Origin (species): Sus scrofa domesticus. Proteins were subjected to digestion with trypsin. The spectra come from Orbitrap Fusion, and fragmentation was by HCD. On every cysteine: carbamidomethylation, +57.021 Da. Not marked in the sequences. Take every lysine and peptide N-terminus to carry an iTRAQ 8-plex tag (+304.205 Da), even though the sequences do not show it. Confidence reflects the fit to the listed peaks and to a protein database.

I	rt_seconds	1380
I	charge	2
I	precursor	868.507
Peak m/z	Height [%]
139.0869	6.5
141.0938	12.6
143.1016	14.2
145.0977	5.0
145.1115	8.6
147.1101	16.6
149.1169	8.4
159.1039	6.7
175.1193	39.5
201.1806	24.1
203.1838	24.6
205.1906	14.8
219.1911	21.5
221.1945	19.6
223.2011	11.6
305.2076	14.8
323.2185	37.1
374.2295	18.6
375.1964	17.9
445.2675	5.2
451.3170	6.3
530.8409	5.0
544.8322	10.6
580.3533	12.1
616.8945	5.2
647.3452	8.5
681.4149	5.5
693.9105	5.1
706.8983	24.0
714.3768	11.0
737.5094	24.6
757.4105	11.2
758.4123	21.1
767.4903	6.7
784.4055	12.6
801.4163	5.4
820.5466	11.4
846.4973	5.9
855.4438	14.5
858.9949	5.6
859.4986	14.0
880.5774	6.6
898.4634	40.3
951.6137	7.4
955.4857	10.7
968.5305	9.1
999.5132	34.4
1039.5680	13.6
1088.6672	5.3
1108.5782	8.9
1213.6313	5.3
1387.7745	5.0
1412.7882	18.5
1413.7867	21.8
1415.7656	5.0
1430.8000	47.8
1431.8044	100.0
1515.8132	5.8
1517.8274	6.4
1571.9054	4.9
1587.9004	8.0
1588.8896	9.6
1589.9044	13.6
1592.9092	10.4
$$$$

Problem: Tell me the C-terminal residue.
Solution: R, arginine.

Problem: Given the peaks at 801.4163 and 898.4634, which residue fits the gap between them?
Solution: Measured gap 97.0471 versus residue mass 97.0528: a match to proline (P).

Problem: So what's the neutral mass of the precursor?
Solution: From (m/z − 1.00728) × 2 we get 1734.999 Da.

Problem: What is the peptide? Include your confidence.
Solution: KTPSPIEAER (secure)

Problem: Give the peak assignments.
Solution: 175.1193 y1, 375.1964 y3, 616.8945 b6^2, 681.4149 b7^2, 714.3768 y6, 737.5094 b1, 801.4163 y7, 820.5466 b2-H2O, 859.4986 p-H2O^2, 898.4634 y8, 999.5132 y9

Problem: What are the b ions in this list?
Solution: b1, b6 and b7.